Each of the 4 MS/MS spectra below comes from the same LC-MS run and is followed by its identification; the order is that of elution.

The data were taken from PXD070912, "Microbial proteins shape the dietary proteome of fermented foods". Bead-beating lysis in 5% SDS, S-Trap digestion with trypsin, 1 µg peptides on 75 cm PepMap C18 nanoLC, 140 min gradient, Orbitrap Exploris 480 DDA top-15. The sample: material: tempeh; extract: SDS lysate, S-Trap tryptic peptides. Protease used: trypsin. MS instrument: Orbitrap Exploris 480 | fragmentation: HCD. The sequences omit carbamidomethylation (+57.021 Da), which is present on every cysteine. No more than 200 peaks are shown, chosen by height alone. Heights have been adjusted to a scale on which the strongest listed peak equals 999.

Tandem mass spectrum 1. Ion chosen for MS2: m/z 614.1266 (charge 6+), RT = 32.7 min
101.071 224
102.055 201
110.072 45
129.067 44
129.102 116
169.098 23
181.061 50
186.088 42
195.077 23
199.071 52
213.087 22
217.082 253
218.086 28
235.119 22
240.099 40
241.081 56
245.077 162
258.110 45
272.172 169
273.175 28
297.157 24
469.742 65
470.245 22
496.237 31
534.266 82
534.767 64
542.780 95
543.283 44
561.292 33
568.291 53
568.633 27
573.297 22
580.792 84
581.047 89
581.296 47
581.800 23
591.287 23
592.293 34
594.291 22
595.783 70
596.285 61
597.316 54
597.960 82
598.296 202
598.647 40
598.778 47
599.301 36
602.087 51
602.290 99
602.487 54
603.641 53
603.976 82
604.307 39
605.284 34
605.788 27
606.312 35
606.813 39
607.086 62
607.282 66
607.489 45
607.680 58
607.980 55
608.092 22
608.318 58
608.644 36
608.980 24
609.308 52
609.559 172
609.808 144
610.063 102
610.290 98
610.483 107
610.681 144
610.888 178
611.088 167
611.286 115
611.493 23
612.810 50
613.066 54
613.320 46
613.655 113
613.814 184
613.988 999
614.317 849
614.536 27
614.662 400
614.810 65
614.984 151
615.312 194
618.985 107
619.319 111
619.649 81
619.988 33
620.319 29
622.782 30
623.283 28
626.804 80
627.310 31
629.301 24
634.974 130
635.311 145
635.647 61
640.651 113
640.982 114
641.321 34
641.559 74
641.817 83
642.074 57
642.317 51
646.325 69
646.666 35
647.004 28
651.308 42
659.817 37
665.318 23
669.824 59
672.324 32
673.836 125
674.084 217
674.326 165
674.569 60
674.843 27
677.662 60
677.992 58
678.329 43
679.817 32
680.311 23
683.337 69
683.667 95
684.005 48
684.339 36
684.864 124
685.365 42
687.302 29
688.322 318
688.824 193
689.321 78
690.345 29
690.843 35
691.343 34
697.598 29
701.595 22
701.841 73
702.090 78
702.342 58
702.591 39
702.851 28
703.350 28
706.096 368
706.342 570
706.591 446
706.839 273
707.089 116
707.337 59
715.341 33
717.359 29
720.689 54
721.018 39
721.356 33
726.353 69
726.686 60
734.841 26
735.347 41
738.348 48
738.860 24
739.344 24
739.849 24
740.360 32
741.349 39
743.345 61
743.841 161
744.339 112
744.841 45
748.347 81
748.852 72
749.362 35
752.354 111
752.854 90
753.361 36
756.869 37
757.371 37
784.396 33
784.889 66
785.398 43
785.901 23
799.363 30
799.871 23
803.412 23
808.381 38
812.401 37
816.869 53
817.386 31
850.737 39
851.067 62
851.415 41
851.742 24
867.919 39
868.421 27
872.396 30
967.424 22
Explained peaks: 561.292: y5, 595.783: y10++, 659.817: y11++ +Q, 688.322: y12++ +G, 752.354: y13++ +Q, 816.869: y14++ +E, 469.742: b8++, 534.266: b9++ +E, 598.296: b10++ +Q, 626.804: b11++ +G, 690.843: b12++ +Q, 748.347: b13++ +D, 812.401: b14++ +K, 597.960: b16+++ +PA, 640.651: b17+++ +Q, 683.337: b18+++ +Q, 726.353: b19+++ +E, 651.308: y11-NH3++, 679.817: y12-NH3++, 743.345: y13-H2O++, 743.841: y13-NH3++, 872.396: y15-NH3++, 594.291: b5-NH3, 297.157: b5-H2O++, 611.286: parent-NH3^6, 101.071: imm Q, 102.055: imm E, 470.245: b8++ isotope, 534.767: b9++ isotope, 596.285: y10++ isotope, 627.310: b11++ isotope, 640.982: b17+++ isotope, 641.321: b17+++ 2nd isotope, 683.667: b18+++ isotope, 684.005: b18+++ 2nd isotope, 684.339: b18+++ 3rd isotope, 688.824: y12++ isotope, 689.321: y12++ 2nd isotope, 691.343: b12++ isotope, 726.686: b19+++ isotope, 744.339: y13-NH3++ isotope, 744.841: y13-NH3++ 2nd isotope, 748.852: b13++ isotope, 752.854: y13++ isotope, 753.361: y13++ 2nd isotope
Best hit: NRDKPAQQEQGQDKPAQQEQGQDEQEKGKDEL (90%)
Elemental formula: C148H239N49O61 | Error: +1.4 ppm | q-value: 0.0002

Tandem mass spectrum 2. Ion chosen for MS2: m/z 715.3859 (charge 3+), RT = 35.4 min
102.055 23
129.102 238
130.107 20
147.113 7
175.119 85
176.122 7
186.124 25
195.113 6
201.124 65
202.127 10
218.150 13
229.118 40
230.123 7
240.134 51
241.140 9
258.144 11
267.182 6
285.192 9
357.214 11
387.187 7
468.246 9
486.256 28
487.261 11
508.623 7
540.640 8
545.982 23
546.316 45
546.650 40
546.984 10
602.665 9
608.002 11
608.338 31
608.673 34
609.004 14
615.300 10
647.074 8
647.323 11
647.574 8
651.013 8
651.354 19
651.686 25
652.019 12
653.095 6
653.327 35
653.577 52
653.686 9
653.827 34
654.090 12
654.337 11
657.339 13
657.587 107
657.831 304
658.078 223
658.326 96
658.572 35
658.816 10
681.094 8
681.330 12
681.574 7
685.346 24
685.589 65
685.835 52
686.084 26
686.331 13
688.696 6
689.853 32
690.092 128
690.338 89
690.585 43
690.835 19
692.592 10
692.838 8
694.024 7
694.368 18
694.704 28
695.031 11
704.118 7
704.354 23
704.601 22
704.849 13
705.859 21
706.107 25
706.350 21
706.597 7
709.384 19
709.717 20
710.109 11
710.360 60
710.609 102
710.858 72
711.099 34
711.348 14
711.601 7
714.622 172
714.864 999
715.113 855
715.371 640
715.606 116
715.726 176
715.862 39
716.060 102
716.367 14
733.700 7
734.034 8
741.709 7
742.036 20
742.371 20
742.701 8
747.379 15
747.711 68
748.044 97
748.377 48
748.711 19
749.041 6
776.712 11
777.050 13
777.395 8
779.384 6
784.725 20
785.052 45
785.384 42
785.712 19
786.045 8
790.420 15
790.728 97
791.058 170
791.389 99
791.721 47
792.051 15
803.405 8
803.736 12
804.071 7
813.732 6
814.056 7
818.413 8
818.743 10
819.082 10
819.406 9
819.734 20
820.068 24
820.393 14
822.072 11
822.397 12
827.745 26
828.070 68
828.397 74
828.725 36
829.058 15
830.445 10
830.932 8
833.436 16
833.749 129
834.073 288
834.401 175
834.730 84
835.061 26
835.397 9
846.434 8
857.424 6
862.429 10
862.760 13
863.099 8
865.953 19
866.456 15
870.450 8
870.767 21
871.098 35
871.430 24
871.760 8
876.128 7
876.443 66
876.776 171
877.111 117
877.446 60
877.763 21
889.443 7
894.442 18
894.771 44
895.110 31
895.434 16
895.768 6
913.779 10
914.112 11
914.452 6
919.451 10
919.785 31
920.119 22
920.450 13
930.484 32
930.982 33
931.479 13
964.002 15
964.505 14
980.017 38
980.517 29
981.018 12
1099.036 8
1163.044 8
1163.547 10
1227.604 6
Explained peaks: 147.113: y1 +K, 218.150: y2 +A, 830.445: y14++, 865.953: y15++ +A, 930.484: y16++ +E, 980.017: y17++ +V, 186.124: b2 +GK, 285.192: b3 +V, 964.002: b17++, 129.102: y1-H2O, 201.124: y2-NH3, 267.182: b3-H2O, 468.246: b5-NH3, 709.384: parent-H2O+++, 102.055: imm E, 130.107: y1-H2O isotope, 202.127: y2-NH3 isotope, 709.717: parent-H2O+++ isotope, 866.456: y15++ isotope, 930.982: y16++ isotope, 931.479: y16++ 2nd isotope, 964.505: b17++ isotope, 980.517: y17++ isotope, 981.018: y17++ 2nd isotope
Best hit: GKVEAEKARPMEETKLEAK (90%)
Elemental formula: C91H158N26O31S | Error: +2.4 ppm | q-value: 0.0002

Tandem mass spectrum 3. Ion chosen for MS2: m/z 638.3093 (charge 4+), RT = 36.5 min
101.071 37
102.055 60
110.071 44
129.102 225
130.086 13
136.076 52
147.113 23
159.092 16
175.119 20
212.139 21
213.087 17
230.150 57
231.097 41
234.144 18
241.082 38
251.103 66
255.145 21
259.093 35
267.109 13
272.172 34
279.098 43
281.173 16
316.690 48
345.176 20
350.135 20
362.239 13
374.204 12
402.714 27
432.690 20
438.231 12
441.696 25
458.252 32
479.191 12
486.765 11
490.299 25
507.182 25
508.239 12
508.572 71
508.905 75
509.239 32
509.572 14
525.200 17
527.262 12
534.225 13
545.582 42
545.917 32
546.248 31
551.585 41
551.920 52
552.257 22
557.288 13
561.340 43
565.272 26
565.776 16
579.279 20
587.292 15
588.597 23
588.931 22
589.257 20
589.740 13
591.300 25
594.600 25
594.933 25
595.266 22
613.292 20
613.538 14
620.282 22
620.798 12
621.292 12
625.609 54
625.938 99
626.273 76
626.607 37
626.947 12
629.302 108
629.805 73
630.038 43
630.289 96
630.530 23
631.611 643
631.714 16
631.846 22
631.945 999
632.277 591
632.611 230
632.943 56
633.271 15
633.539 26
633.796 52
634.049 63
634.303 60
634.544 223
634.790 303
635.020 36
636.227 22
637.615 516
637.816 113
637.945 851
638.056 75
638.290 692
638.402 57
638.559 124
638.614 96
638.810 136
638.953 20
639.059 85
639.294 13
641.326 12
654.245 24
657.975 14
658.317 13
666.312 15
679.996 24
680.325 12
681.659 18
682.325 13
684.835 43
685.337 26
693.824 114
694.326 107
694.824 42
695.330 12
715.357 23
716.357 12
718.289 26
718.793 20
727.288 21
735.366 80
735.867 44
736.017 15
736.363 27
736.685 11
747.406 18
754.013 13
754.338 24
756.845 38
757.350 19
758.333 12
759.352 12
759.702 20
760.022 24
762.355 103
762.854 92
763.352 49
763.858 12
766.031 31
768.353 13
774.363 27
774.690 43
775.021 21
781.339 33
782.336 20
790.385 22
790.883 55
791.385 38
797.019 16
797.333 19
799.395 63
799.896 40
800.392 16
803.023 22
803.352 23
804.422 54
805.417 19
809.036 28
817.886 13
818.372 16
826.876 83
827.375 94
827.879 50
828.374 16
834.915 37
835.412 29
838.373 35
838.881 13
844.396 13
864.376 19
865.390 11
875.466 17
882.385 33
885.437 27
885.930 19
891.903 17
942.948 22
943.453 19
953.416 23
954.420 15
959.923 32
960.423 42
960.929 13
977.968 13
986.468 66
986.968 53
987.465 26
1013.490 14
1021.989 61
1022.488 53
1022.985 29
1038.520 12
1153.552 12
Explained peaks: 147.113: y1 +K, 234.144: y2 +S, 362.239: y3 +K, 490.299: y4 +Q, 561.340: y5 +A, 281.173: y5++, 316.690: y6++ +A, 747.406: y7 +D, 374.204: y7++, 804.422: y8 +G, 402.714: y8++, 875.466: y9 +A, 438.231: y9++, 1038.520: y10 +Y, 1153.552: y11 +D, 641.326: y12++ +K, 684.835: y13++ +S, 735.366: y14++ +T, 799.395: y15++ +Q, 834.915: y16++ +A, 885.437: y17++ +T, 942.948: y18++ +D, 986.468: y19++ +S, 657.975: y19+++, 1021.989: y20++ +A, 681.659: y20+++, 736.017: y21+++ +Y, 774.363: y22+++ +D, 230.150: b2 +TK, 345.176: b3 +D, 508.239: b4 +Y, 579.279: b5 +A, 666.312: b6 +S, 781.339: b7 +D, 882.385: b8 +T, 441.696: b8++, 953.416: b9 +A, 756.845: b14++, 838.373: b15++ +Y, 959.923: b18++ +AGD, 129.102: y1-H2O, 130.086: y1-NH3, 790.385: y15-H2O++, 790.883: y15-NH3++, 212.139: b2-H2O, 864.376: b8-H2O, 432.690: b8-H2O++, 865.390: b16-NH3++, 633.796: parent-H2O++++, 634.049: parent-NH3++++, 350.135: int(DYA), 101.071: imm Q, 136.076: imm Y, 634.303: parent-NH3++++ isotope, 685.337: y13++ isotope, 735.867: y14++ isotope, 736.363: y14++ 2nd isotope, 757.350: b14++ isotope, 782.336: b7 isotope, 791.385: y15-NH3++ isotope, 799.896: y15++ isotope, 800.392: y15++ 2nd isotope, 835.412: y16++ isotope, 838.881: b15++ isotope, 943.453: y18++ isotope, 954.420: b9 isotope, 960.423: b18++ isotope, 960.929: b18++ 2nd isotope, 986.968: y19++ isotope, 987.465: y19++ 2nd isotope, 1022.488: y20++ isotope, 1022.985: y20++ 2nd isotope
Best hit: TKDYASDTAQTSKDYAGDAAQKSK (99%)
Elemental formula: C106H168N30O43 | Error: +7.8 ppm | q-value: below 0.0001

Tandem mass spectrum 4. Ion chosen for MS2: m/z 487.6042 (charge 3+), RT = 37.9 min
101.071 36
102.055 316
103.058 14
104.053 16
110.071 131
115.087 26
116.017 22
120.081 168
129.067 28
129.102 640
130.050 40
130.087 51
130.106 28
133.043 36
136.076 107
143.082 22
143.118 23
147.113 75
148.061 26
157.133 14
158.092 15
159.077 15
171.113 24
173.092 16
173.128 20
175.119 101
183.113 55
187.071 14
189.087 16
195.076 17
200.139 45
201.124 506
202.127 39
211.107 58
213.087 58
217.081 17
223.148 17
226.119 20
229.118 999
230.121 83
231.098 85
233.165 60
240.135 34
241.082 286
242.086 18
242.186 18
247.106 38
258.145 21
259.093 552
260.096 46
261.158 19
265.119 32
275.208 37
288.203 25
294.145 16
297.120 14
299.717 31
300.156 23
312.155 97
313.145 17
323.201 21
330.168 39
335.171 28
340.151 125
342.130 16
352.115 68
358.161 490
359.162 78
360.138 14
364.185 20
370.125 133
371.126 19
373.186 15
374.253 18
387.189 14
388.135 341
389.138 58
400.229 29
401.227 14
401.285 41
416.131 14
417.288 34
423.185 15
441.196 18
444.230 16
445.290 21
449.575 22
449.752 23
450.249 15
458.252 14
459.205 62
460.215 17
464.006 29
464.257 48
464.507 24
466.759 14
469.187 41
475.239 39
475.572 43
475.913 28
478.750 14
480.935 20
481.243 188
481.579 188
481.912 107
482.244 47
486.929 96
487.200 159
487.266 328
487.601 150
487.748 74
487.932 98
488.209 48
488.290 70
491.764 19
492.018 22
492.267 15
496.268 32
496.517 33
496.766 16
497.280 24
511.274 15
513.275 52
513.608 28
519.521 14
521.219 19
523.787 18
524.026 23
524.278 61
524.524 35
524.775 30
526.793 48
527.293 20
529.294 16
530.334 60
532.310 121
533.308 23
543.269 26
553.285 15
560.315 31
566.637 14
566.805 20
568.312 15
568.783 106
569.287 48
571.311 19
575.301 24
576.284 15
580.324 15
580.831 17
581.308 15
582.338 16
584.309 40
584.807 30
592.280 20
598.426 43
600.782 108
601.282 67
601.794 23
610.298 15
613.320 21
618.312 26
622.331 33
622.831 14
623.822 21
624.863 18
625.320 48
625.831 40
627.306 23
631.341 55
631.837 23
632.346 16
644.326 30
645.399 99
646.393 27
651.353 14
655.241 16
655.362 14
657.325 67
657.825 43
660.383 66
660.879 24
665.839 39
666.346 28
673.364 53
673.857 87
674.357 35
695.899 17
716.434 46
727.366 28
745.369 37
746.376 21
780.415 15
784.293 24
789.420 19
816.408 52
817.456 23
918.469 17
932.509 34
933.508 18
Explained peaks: 147.113: y1 +K, 275.208: y2 +K, 417.288: y4 +AA, 532.310: y5 +D, 645.399: y6 +L, 323.201: y6++, 716.434: y7 +A, 932.509: y9 +DT, 466.759: y9++, 566.805: y11++ +TV, 631.341: y12++ +E, 200.139: b2 +AK, 529.294: b5 +ETV, 644.326: b6 +D, 745.369: b7 +T, 373.186: b7++, 816.408: b8 +A, 129.102: y1-H2O, 130.087: y1-NH3, 258.145: y5-NH3++, 458.252: y9-NH3++, 622.331: y12-H2O++, 183.113: b2-NH3, 312.155: b3-NH3, 627.306: b6-NH3, 727.366: b7-H2O, 364.185: b7-H2O++, 487.601: parent+++, 102.055: imm E, 103.058: imm E isotope, 130.106: y1-H2O isotope, 487.932: parent+++ isotope, 533.308: y5 isotope, 622.831: y12-H2O++ isotope, 631.837: y12++ isotope, 746.376: b7 isotope, 933.508: y9 isotope
Best hit: AKETVDTALDAAKK (90%)
Elemental formula: C62H109N17O23 | Error: +1.7 ppm | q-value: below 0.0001